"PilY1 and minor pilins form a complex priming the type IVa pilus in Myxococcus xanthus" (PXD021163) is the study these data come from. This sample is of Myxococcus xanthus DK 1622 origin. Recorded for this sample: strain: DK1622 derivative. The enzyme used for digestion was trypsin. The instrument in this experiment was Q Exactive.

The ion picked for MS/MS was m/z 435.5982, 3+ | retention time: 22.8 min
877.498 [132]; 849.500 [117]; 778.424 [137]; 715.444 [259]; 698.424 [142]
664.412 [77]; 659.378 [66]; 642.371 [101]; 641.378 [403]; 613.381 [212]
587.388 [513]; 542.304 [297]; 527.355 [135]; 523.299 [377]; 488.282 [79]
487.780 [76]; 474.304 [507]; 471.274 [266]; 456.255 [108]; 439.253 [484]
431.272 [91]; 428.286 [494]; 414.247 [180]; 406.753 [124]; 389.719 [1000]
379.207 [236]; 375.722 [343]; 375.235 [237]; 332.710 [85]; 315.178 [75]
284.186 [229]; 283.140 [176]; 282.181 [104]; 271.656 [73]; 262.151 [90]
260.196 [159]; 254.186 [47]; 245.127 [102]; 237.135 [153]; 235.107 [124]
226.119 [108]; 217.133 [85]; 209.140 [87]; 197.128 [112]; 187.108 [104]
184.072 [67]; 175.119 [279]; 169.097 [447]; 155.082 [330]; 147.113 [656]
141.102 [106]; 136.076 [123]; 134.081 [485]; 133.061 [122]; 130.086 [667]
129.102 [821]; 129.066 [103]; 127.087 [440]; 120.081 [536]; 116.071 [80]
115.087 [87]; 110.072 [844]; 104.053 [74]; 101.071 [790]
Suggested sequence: RTGVQVHVPALK
How sure: very high
Elemental formula: C58H101N19O15
Calculated monoisotopic mass: 1303.7725 Da
Organism: Myxococcus xanthus
Assigned peaks: y1 = 147.113; y2 = 260.196; y4 = 428.286; y5 = 527.355; y6 = 664.412; y6^2 = 332.710; b3 = 315.178; b4 = 414.247; b5 = 542.304; b5^2 = 271.656; b6 = 641.378; b7 = 778.424; b7^2 = 389.719; b8 = 877.498; b8^2 = 439.253; b9^2 = 487.780; b10^2 = 523.299; y1-H2O = 129.102; y1-NH3 = 130.086; a6 = 613.381; a8 = 849.500; int. PAL = 282.181; immonium Q = 101.071; immonium H = 110.072; b9^2 M+1 = 488.282